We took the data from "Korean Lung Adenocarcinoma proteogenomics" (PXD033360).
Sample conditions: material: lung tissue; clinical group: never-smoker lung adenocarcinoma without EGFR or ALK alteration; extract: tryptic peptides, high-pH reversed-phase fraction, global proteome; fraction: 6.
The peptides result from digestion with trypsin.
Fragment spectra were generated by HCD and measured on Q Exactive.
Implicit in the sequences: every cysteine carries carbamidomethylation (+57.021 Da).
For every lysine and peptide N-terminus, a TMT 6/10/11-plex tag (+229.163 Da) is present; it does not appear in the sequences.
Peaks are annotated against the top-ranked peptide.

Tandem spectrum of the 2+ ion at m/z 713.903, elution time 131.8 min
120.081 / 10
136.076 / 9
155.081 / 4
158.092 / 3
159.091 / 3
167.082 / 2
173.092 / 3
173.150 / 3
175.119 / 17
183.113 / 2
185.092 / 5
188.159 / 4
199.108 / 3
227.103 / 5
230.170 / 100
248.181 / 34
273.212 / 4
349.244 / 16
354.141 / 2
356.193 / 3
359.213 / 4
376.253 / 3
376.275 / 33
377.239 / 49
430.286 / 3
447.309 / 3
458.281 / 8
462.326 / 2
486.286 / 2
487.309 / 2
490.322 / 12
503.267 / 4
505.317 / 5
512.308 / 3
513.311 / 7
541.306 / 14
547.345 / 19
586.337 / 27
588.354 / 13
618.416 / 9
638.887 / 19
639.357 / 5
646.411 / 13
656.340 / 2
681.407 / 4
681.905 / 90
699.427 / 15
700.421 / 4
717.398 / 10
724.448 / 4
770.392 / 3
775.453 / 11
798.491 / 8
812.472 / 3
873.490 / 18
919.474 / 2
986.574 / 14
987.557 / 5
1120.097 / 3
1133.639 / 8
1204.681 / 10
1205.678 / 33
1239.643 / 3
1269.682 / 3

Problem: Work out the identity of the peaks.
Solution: 376.275 -> y1 +K | 505.317 -> y2 +E | 377.239 -> b1 +F | 490.322 -> b2 +L | 547.345 -> b3 +G | 646.411 -> b4 +V | 775.453 -> b5 +E | 487.309 -> y2-H2O | 588.354 -> y3-CH4SO | 717.398 -> y4-CH4SO | 873.490 -> y6-CH4SO | 919.474 -> y6-H2O | 986.574 -> y7-CH4SO | 349.244 -> a1 | 462.326 -> a2 | 618.416 -> a4 | 681.905 -> precursor-CH4SO++ | 120.081 -> imm(F) | 230.170 -> intact tag

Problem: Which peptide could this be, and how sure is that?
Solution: FLGVEM[+15.9949]EK
Confidence: 0.99

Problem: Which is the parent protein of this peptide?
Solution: Ras GTPase-activating-like protein IQGAP2 (IQGAP2, Q13576), residues 1525 to 1532.